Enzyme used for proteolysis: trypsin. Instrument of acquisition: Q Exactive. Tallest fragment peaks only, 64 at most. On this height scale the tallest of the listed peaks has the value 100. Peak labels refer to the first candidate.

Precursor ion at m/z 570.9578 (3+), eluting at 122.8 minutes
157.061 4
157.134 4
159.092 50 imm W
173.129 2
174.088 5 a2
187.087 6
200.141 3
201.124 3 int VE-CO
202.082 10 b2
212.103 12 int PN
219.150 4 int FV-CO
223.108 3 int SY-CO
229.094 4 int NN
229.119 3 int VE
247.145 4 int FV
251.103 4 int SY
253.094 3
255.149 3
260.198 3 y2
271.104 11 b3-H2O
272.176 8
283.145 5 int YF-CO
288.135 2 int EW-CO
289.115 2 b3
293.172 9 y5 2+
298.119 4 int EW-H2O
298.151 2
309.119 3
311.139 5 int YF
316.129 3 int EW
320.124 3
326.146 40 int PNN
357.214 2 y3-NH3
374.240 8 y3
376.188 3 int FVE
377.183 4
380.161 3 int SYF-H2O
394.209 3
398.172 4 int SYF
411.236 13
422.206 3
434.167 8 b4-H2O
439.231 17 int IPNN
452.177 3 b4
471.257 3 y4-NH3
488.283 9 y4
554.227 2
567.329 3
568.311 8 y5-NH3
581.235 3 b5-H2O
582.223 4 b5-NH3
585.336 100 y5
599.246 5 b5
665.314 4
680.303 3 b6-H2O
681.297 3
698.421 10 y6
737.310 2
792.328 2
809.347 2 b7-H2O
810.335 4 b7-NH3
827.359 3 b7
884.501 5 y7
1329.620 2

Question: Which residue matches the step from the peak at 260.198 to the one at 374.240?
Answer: Peak-to-peak difference 114.042; matches asparagine (N), residue mass 114.043.

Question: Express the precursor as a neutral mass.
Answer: With 1.00728 as the proton mass, (m/z − 1.00728) × 3 = 1709.852 Da.

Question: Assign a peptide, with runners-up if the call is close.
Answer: NSSYFVEWIPNNIK
Confidence: firm